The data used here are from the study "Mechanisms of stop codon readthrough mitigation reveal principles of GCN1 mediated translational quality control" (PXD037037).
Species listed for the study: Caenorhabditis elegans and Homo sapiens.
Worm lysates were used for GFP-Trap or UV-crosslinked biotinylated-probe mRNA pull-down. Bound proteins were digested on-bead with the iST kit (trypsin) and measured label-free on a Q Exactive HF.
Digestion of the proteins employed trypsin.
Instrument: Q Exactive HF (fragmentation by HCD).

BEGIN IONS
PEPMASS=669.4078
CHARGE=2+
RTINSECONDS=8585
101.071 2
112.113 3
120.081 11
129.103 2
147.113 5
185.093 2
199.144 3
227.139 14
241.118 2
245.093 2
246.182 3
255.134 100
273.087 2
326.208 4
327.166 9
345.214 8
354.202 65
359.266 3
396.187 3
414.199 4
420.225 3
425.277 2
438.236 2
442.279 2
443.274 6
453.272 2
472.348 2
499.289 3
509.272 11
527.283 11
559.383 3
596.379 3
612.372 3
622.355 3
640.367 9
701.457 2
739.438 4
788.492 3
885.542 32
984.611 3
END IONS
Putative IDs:
1. [Delta:H(2)C(2)]-IDVVPSAASLIVK 85%
2. something unlisted 15%
PTMs: an acetaldehyde adduct on the N-terminus | Theoretical neutral mass: 1336.7966 Da | Mass error: +3.3 ppm | Bonds covered: 10 of 12 | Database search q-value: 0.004 | Protein match: Large ribosomal subunit protein uL11 (rpl-12, P61866) | Measured neutral mass: 1336.801 Da | Stretches of unproven order: I1-D2
Peak assignments: 112.113 is a1, 129.103 is y1-H2O, 147.113 is y1, 185.093 is int PS, 199.144 is int VV, 227.139 is a2, 246.182 is y2, 255.134 is b2, 326.208 is a3, 327.166 is int PSAA, 354.202 is b3, 359.266 is y3, 414.199 is int PSAAS, 425.277 is a4, 443.274 is y9++, 453.272 is b4, 472.348 is y4, 527.283 is int PSAASL, 559.383 is y5, 701.457 is y7, 788.492 is y8, 885.542 is y9, 984.611 is y10